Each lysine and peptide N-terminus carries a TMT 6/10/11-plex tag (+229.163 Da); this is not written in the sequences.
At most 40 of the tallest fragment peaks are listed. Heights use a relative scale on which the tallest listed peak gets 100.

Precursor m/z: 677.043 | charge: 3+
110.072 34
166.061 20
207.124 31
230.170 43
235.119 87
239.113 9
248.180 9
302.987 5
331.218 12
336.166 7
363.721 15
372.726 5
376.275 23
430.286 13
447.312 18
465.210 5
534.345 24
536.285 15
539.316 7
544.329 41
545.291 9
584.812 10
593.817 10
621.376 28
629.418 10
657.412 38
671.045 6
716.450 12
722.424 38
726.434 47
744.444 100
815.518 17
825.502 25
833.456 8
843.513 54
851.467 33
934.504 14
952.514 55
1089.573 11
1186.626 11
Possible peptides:
- TVNLSVPHTETSSAK (confident)
Chemical formula: C82[13C]8H151N21[15N]2O29
Intensity explained: 94%
Cleavages seen: 14 of 14
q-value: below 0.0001
Residues whose order the peaks leave open: none
Labelled peaks: imm. H (110.072), int PH-CO (207.124), whole tag (230.170), int PH (235.119), int HT (239.113), b1 (331.218), int PHT (336.166), y1 (376.275), b2 (430.286), y2 (447.312), int PHTE (465.210), y3 (534.345), y8-H2O^2+ (536.285), b8^2+ (539.316), b3 (544.329), y8^2+ (545.291), y9-H2O^2+ (584.812), y9^2+ (593.817), y4 (621.376), a4 (629.418), b4 (657.412), p-H2O^3+ (671.045), a5 (716.450), y5 (722.424), b5-H2O (726.434), b5 (744.444), a6 (815.518), b6-H2O (825.502), y6-H2O (833.456), b6 (843.513), y6 (851.467), y7-H2O (934.504), y7 (952.514), y8 (1089.573), y9 (1186.626)

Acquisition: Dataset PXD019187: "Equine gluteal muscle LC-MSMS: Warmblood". Source species: Equus caballus. The sample: strain: Warmblood; material: gluteus medius muscle; mixed groups: myofibrillar myopathy and control horses in one TMT10 set; extract: RIPA buffer protein extract, tryptic peptides. Protein digestion was performed with trypsin. The peptides were measured on Q Exactive HF.